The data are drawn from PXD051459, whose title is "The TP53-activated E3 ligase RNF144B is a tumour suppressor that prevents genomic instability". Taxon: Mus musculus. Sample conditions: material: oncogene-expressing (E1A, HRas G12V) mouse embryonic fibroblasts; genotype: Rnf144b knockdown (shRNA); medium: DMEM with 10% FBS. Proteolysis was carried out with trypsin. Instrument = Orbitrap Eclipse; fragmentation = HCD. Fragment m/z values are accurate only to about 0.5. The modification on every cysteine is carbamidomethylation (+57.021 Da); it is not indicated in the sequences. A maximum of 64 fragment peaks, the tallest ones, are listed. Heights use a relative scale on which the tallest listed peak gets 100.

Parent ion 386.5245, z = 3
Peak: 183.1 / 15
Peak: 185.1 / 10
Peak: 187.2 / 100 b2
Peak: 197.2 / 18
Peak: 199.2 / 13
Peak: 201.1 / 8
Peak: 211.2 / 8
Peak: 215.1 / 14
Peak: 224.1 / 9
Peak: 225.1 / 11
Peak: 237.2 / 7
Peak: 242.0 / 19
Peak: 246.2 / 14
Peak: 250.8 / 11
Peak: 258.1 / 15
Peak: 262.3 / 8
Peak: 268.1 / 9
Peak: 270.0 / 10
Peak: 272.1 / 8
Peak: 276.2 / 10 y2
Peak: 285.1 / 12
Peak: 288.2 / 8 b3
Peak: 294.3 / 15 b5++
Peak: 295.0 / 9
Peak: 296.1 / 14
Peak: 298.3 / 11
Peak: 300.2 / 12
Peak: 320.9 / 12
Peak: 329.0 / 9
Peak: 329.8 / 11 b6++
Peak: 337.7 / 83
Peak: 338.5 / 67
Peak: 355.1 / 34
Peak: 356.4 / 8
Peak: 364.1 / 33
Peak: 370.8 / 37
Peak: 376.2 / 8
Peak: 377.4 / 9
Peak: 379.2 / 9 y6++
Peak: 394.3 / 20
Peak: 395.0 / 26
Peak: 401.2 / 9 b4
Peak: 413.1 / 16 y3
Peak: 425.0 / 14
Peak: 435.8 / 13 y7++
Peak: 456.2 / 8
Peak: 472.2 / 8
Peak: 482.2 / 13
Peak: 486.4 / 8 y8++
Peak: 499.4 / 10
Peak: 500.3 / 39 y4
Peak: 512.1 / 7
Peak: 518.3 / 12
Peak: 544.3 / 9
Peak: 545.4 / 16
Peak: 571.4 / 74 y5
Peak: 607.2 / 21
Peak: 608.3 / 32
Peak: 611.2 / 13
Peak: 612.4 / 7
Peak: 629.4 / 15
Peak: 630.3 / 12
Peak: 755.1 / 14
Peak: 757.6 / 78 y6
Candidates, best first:
1. DATLWASHEK 99%
Chemical formula: C51H76N14O17 | Explained intensity: 32% | Source protein: Serine hydroxymethyltransferase, cytosolic (Shmt1, P50431) | Taxon: Mus musculus | Precursor neutral mass: 1156.552 Da | Residues the ladder does not order: D1-A2, E9-K10